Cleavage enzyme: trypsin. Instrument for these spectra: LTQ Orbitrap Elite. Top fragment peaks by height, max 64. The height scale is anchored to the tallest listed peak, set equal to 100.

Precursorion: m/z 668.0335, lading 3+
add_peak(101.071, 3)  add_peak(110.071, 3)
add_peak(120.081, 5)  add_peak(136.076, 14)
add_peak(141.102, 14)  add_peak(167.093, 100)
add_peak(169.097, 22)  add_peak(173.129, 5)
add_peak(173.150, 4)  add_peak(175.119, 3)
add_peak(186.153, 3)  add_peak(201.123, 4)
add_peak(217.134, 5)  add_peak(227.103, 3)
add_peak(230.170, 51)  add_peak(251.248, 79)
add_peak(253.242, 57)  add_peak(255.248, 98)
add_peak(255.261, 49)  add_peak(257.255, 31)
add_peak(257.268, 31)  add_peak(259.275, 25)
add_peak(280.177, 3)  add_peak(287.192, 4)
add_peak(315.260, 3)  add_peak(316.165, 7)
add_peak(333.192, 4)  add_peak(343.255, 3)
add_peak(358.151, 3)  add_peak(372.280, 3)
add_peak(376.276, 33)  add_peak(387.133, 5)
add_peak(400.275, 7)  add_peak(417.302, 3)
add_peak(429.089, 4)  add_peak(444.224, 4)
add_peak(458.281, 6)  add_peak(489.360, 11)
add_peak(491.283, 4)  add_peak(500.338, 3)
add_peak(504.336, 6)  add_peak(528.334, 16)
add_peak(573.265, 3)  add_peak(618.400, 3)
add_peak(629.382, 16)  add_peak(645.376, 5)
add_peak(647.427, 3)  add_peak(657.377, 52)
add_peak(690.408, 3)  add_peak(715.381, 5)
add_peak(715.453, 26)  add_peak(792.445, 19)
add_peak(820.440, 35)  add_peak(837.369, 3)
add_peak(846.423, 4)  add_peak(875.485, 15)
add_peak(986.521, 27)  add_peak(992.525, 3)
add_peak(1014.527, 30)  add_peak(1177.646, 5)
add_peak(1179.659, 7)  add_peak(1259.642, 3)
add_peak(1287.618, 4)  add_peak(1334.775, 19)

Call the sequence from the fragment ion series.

The precursor, m/z 668.0335 with charge state 3+, has neutral mass 2001.079 Da.

y ladder, starting at 19.018 for water plus a proton, read from the C-terminus:
y1 376.276: +357.258 = K(+229.16)
y2 489.360: +113.084 = L/I
y3 618.400: +129.040 = E
y4 715.453: +97.053 = P
y5 875.485: +160.032 = C(+57.02)
MH+ - last y ion: 1126.60 = an unassigned stretch

b series, read from the N-terminus, beginning at a proton (1.007):
b1 287.192: +286.185 = G with the terminal +229.16
b2 400.275: +113.083 = L/I
b3 528.334: +128.059 = Q
b4 657.377: +129.043 = E
b5 820.440: +163.063 = Y
b6 1014.527: +194.087 = H(+57.02)

Across the two ladders, b 1014.527 to the complement of y 875.485: 113.08 = L/I

Matched peptide: [+229.1629]-GLQEYH[+57.0215]IC[+57.0215]PELK[+229.1629]. Calculated mass: 2001.076 Da. The steps do not tell L from I, so the letters chosen there are not shown by the ladders.

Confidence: 90%
Peak annotations:
- 657.377: b4
- 230.170: cleaved tag
- 820.440: b5
- 376.276: y1
- 1014.527: b6
- 986.521: a6
- 715.453: y4
- 792.445: a5
- 528.334: b3
- 629.382: a4
- 875.485: y5
- 136.076: immonium Y
- 489.360: y2
- 400.275: b2
- 387.133: int C[+57.0215]PE
- 287.192: b1
- 110.071: immonium H
- 618.400: y3
- 101.071: immonium Q
- 372.280: a2
- 500.338: a3